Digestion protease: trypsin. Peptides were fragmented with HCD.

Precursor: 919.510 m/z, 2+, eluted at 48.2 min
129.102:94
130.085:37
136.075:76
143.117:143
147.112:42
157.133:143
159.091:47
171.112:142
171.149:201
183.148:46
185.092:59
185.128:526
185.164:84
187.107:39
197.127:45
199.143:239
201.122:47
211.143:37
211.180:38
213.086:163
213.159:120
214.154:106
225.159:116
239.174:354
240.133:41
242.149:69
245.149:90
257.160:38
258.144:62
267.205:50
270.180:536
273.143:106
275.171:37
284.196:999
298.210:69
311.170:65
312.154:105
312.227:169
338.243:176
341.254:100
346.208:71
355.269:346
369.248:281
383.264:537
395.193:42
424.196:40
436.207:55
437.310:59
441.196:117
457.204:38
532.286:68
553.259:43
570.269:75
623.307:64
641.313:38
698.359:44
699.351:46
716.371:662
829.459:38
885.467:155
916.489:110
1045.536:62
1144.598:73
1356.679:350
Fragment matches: 129.102 = y1-H2O, 130.085 = y1-NH3, 143.117 = int(AV-CO), 147.112 = y1, 157.133 = a2, 159.091 = imm. W, 171.112 = int(AV), 171.149 = int(VV-CO), 183.148 = int(LP-CO), 185.092 = int(PS), 185.128 = b2, 197.127 = int(VP), 199.143 = int(VV), 201.122 = int(SL), 211.143 = int(LP), 213.086 = int(PD), 257.160 = y2-H2O, 258.144 = y2-NH3, 270.180 = int(AVV), 275.171 = y2, 284.196 = b3, 298.210 = int(VVV), 312.154 = int(VPD), 346.208 = y3, 355.269 = a4, 369.248 = int(AVVV), 383.264 = b4, 441.196 = int(PDVE), 532.286 = y4, 570.269 = int(PSWAQ), 641.313 = int(PDVESL), 698.359 = y6-H2O, 699.351 = y6-NH3, 716.371 = y6, 829.459 = y7, 916.489 = y8, 1045.536 = y9, 1144.598 = y10, 1356.679 = y12
Potential peptides:
1. IAVVVPDVESLPSWAQK - 99%
Mods: none
Elemental formula: C85H136N20O25
Calculated mass: 1836.9985 Da
Intensity explained: 75%
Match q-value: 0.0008
Observed mass: 1837.005 Da
Order not fixed by the main ion series: I1-A2, P6-D7, P12-S13